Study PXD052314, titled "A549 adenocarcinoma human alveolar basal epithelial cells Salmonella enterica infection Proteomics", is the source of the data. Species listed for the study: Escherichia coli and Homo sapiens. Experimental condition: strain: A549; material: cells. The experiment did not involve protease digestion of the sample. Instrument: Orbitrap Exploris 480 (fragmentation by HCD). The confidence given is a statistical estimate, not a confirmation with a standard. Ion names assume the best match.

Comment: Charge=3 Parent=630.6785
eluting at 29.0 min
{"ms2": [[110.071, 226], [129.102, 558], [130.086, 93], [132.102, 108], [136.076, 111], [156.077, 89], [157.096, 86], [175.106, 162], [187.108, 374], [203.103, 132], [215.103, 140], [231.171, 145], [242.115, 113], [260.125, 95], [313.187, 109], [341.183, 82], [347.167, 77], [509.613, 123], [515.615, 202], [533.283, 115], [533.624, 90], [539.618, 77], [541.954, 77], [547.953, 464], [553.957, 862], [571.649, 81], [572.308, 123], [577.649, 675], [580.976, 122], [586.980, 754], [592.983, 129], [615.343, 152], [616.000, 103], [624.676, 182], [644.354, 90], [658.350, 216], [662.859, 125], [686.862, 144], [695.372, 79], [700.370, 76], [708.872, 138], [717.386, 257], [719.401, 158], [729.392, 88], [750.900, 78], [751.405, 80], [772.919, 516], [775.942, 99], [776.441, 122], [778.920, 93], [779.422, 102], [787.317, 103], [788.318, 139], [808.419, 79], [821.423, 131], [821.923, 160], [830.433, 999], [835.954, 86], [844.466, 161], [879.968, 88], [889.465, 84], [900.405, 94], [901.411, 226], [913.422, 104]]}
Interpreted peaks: y1 +L 132.102, y2 +V 231.171, y15++ 844.466, b2 +TT 203.103, b3 +G 260.125, b12++ 658.350, b13++ +T 708.872, b14++ +K 772.919, b15++ +D 830.433, b16++ +V 879.968, y6-NH3 695.372, y7-H2O 751.405, y15-NH3++ 835.954, b3-H2O 242.115, b15-H2O++ 821.423, b15-NH3++ 821.923, a2 175.106, precursor-H2O+++ 624.676, H immonium 110.071
Peptide call: TTGTTTRRFVGHTKDVL, probability 0.90
Molecular formula: C81H136N26O26
Calculated mass: 1889.0119 Da
Error: +0.9 ppm
Matched intensity: 32%
Cleavages seen: 7 of 16
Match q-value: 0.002
Species: Homo sapiens
Measured neutral mass: 1889.014 Da